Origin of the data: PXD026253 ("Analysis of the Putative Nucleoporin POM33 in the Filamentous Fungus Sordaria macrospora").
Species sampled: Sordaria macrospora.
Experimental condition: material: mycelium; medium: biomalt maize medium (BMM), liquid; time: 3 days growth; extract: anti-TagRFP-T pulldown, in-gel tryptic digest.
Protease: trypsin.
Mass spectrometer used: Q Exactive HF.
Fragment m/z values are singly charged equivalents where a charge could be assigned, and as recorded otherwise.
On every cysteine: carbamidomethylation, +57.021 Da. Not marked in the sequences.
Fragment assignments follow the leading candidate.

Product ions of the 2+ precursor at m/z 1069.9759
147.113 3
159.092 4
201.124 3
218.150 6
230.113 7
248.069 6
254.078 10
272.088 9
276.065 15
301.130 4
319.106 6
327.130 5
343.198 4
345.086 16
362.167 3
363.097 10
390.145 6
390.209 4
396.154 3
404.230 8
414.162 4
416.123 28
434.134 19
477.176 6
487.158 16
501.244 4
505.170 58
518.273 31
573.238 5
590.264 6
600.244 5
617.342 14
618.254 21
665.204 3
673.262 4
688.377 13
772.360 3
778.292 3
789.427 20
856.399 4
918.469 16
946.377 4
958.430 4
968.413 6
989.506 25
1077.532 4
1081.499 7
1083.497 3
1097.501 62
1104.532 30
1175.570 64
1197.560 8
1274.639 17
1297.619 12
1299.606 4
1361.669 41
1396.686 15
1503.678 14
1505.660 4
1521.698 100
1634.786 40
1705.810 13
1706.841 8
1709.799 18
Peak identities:
* 147.113 = y1
* 159.092 = Imm-W
* 201.124 = y2-NH3
* 218.150 = y2
* 230.113 = internal SAA
* 248.069 = a2
* 276.065 = b2
* 301.130 = internal NW
* 319.106 = internal CSA
* 343.198 = internal SAAI
* 345.086 = b3-H2O
* 363.097 = b3
* 390.145 = internal CSAA
* 404.230 = y3
* 416.123 = b4-H2O
* 434.134 = b4
* 477.176 = a5
* 487.158 = b5-H2O
* 501.244 = y4-NH3
* 505.170 = b5
* 518.273 = y4
* 590.264 = a6
* 600.244 = b6-H2O
* 617.342 = y5
* 618.254 = b6
* 688.377 = y6
* 778.292 = b7
* 789.427 = y7
* 918.469 = y8
* 946.377 = b9-H2O
* 989.506 = y9
* 1104.532 = y10
* 1175.570 = y11
* 1274.639 = y12
* 1361.669 = y13
* 1503.678 = y14-H2O
* 1521.698 = y14
* 1634.786 = y15
* 1705.810 = y16
Sequences that fit: {"DCSAAICSVADAETAVNWAK": "99%"}
Molecular formula: C88H139N25O33S2; Monoisotopic mass: 2137.9409 Da; Error: -1.7 ppm; Matched intensity: 77%; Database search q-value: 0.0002; From protein: CFEM domain-containing protein (SMACR_07261, A0A8S8ZM81); Position in protein: 65-84; Observed mass: 2137.937 Da; Residues the ladder does not order: D1-C2